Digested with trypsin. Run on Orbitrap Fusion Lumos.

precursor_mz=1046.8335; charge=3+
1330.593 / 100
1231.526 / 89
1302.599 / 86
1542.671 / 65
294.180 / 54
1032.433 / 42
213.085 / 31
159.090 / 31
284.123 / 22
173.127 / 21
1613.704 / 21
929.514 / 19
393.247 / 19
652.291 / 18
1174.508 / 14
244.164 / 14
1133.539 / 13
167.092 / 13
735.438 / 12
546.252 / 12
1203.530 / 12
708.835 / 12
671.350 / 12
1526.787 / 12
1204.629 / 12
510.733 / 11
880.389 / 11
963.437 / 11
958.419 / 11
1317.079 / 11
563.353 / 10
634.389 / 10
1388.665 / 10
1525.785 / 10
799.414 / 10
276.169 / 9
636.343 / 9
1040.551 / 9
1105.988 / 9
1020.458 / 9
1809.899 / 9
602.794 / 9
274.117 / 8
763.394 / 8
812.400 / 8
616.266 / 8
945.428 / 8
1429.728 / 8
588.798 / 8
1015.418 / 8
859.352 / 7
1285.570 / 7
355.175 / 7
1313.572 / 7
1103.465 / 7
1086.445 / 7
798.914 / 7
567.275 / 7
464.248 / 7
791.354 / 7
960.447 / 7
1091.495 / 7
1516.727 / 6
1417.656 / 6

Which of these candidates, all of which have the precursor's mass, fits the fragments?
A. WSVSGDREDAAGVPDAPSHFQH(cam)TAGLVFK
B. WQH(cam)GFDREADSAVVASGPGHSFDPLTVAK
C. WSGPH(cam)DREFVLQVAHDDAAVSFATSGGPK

A fits best.

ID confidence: high, 90%
Annotated peaks: 159.090 (immonium W); 213.085 (internal PD); 274.117 (b2); 276.169 (y2-H2O); 284.123 (internal PDA); 294.180 (y2); 355.175 (b3-H2O); 393.247 (y3); 563.353 (y5); 616.266 (b12^2); 634.389 (y6); 671.350 (y11^2); 735.438 (y7); 763.394 (y13^2); 791.354 (internal PSHFQH(cam)); 798.914 (y14^2); 799.414 (y14^2+i); 929.514 (y8); 1032.433 (b9); 1040.551 (y9-NH3); 1086.445 (b10-NH3); 1103.465 (b10); 1174.508 (b11); 1203.530 (a12); 1204.629 (y10); 1231.526 (b12); 1302.599 (a13); 1313.572 (b13-NH3); 1317.079 (b25^2); 1330.593 (b13); 1525.785 (y13); 1526.787 (y13+i); 1542.671 (b15); 1613.704 (b16)